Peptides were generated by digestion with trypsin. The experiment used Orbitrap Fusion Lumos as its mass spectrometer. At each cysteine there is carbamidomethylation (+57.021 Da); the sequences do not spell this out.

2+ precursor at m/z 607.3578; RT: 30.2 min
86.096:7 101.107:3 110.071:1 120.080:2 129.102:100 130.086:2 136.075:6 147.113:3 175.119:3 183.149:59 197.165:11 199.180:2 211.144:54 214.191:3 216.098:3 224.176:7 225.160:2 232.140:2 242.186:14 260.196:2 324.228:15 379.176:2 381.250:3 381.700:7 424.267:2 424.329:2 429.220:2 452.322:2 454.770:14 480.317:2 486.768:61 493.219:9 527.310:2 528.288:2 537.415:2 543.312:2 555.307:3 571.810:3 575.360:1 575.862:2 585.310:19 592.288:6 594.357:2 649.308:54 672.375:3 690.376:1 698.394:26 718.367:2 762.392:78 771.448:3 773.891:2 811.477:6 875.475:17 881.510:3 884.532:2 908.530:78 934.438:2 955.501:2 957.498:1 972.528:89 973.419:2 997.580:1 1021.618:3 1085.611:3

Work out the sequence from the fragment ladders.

The precursor has m/z 607.3578 and charge 2+, which gives a neutral mass of 1212.701 Da.

y series, C-terminal residue first, counted from water plus a proton (19.018):
y1 175.119: +156.101 = R
y2 232.140: +57.021 = G
y3 379.176: +147.036 = M(+15.99)
y4 493.219: +114.043 = N
y5 592.288: +99.069 = V
y6 649.308: +57.020 = G
y7 762.392: +113.084 = L/I
y8 875.475: +113.083 = L/I
y9 972.528: +97.053 = P
y10 1085.611: +113.083 = L/I
MH+ - last y ion: 128.10 = K

b ions in order from the N-terminus, measured from a proton (1.007):
b2 242.186: +241.179 = a gap that may be K + L/I (this step gives no order)
b4 452.322: +210.136 = a gap that may be L/I + P (this step gives no order)

Match: KIPIIGVNM[+15.9949]GR, calculated mass 1212.701 Da. The masses do not tell L from I, so that choice is not read from the ladders.

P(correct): 0.99
Assignments: y1 at 175.12 | y2 at 232.14 | y3 at 379.18 | y4 at 493.22 | y5 at 592.29 | y6 at 649.31 | y7 at 762.39 | y7²⁺ at 381.70 | y8 at 875.48 | y9 at 972.53 | y9²⁺ at 486.77 | y10 at 1085.61 | y10²⁺ at 543.31 | b2 at 242.19 | b4 at 452.32 | y4-CH4SO at 429.22 | y5-CH4SO at 528.29 | y6-CH4SO at 585.31 | y7-CH4SO at 698.39 | y8-CH4SO at 811.48 | y9-CH4SO at 908.53 | y9-NH3 at 955.50 | y9-CH4SO²⁺ at 454.77 | y10-CH4SO at 1021.62 | b2-H2O at 224.18 | b2-NH3 at 225.16 | a1 at 101.11 | a2 at 214.19 | a4 at 424.33 | p-CH4SO²⁺ at 575.36 | internal-IP-CO at 183.15 | internal-IP at 211.14 | internal-IPI at 324.23 | internal-PIIG at 381.25 | internal-PIIGV at 480.32 | internal-PIIGVN at 594.36 | imm. L/I at 86.10 | p-CH4SO²⁺ isotope at 575.86